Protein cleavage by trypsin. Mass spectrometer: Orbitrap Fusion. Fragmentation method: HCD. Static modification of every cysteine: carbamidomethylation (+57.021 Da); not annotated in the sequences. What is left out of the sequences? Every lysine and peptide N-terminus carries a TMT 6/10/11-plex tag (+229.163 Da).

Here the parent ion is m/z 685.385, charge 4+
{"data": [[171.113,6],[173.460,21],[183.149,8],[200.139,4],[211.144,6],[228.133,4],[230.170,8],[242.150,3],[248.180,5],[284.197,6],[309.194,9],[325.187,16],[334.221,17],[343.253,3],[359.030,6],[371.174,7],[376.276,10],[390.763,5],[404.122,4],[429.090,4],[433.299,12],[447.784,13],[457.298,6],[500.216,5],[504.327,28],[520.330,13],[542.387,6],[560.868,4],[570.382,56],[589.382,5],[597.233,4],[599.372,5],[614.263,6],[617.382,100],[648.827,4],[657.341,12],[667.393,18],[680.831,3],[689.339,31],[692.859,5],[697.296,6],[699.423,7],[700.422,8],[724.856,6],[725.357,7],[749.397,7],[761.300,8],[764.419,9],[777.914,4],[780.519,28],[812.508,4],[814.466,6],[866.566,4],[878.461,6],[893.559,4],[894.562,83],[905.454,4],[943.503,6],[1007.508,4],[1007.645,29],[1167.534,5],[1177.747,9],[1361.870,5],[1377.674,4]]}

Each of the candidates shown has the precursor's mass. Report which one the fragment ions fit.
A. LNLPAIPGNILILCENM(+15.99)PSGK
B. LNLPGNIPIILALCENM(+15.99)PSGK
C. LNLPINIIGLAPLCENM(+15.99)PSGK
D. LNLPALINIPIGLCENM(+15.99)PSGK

C
A count of matched b and y ions gives 12 for A, 12 for B, 20 for C and 12 for D.

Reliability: probable, 90%
Peak assignments: int. IG at 171.113; int. LP-CO at 183.149; int. NL-CO at 200.139; int. LP at 211.144; int. NL at 228.133; tag ion at 230.170; int. GLA at 242.150; int. IIG at 284.197; y4²⁺ at 309.194; int. NLP at 325.187; b1 at 343.253; int. PLC at 371.174; y1 at 376.276; int. CEN at 404.122; y2 at 433.299; b2 at 457.298; int. PLCE at 500.216; y3 at 520.330; a3 at 542.387; b3 at 570.382; y4-H2O at 599.372; int. PLCEN at 614.263; y4 at 617.382; y10-CH4SO²⁺ at 657.341; y10-NH3²⁺ at 680.831; y10²⁺ at 689.339; y11-CH4SO²⁺ at 692.859; y5-CH4SO at 700.422; y11²⁺ at 724.856; y11²⁺ isotope at 725.357; int. PLCENM(+15.99) at 761.300; y5 at 764.419; b5 at 780.519; y6-CH4SO at 814.466; a6 at 866.566; y6 at 878.461; b6 at 894.562; y7-CH4SO at 943.503; y7 at 1007.508; b7 at 1007.645; y8 at 1167.534; b9 at 1177.747; b11 at 1361.870; y10 at 1377.674